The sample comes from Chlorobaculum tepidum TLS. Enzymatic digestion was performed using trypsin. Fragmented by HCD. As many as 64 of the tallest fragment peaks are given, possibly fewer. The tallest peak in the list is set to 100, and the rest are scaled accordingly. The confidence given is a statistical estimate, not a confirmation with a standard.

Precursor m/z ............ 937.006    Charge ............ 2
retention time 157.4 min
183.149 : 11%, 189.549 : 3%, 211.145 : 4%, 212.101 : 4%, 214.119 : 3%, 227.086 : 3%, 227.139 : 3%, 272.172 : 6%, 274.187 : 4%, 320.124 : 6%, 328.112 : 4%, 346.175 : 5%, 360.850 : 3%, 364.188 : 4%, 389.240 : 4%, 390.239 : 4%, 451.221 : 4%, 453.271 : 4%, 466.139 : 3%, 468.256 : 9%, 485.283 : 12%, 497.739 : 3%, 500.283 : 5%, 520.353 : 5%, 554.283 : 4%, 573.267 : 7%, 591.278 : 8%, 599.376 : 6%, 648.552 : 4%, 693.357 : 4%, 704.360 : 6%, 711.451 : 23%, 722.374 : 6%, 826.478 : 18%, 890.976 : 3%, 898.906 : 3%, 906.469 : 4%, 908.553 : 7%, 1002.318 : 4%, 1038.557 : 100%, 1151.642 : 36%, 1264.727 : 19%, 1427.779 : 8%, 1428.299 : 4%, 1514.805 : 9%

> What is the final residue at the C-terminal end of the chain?
R, arginine.

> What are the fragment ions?
183.15 (internal IP-CO); 211.15 (internal IP); 212.10 (internal PN); 214.12 (internal NV); 274.19 (y2); 328.11 (internal PDD); 346.18 (internal SYI-H2O); 364.19 (internal SYI); 390.24 (internal YII); 451.22 (internal SSYI); 468.26 (y4-NH3); 485.28 (y4); 554.28 (internal PDDIL); 591.28 (b6-H2O); 704.36 (b7-H2O); 711.45 (y6); 722.37 (b7); 826.48 (y7); 1038.56 (y9); 1151.64 (y10); 1264.73 (y11); 1427.78 (y12)

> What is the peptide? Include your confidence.
LGTSSYIIPDDILPNVR
Match confidence: very strong
Competing matches: none in contention

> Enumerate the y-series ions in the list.
y2, y4, y6, y7, y9, y10, y11 and y12.

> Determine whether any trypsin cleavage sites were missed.
It has none.

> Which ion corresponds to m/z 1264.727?
The signal at m/z 1264.727 corresponds to y11, namely the last 11 residues (IIPDDILPNVR), charge 1+.